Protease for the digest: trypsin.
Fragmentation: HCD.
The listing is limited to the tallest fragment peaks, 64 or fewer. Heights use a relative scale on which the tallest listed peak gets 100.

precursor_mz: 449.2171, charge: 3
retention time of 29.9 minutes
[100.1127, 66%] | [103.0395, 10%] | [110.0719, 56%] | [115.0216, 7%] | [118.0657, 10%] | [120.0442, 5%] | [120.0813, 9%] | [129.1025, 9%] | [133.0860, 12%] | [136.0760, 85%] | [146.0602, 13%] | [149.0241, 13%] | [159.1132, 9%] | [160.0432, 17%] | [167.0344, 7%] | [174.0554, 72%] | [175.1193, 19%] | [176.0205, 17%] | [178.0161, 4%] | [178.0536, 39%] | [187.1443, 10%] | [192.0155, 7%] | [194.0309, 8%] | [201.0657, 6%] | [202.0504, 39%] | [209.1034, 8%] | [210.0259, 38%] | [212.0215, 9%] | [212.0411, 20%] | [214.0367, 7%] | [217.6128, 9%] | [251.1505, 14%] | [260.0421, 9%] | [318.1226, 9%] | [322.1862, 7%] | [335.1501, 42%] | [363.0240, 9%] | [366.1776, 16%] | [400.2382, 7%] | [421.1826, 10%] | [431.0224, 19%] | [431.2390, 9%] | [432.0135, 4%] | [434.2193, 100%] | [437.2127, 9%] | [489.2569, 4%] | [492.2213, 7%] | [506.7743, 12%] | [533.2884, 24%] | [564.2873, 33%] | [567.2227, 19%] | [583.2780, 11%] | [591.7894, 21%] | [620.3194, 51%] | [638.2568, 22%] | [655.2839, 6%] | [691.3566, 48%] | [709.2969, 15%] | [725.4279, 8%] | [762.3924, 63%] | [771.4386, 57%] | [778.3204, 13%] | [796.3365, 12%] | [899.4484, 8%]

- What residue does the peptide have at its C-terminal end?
  Arginine, symbol R.

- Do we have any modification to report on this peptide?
  Yes, dioxidation on W1 and carbamidomethylation on C10.

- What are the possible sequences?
  W(diox)DLHAASVVC(cam)R, 90%

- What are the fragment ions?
  - 175.1193: y_1
- 335.1501: y_2
- 434.2193: y_3
- 217.6128: y_3^2
- 533.2884: y_4
- 620.3194: y_5
- 691.3566: y_6
- 762.3924: y_7
- 899.4484: y_8
- 506.7743: y_9^2
- 564.2873: y_10^2
- 655.2839: b_5
- 318.1226: y_2-17
- 322.1862: internal-LHA
- 366.1776: internal-DLH
- 437.2127: internal-DLHA
- 110.0719: imm H

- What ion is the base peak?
  Assignment for m/z 434.2193: y_3, i.e. the last 3 residues (VCR), charge 1+.

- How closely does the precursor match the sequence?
  Expected m/z 449.2154; deviation +3.7 ppm.

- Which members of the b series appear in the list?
  b5.

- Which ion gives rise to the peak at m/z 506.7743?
  m/z 506.7743 = y_9^2; the last 9 residues (LHAASVVCR), charge 2+.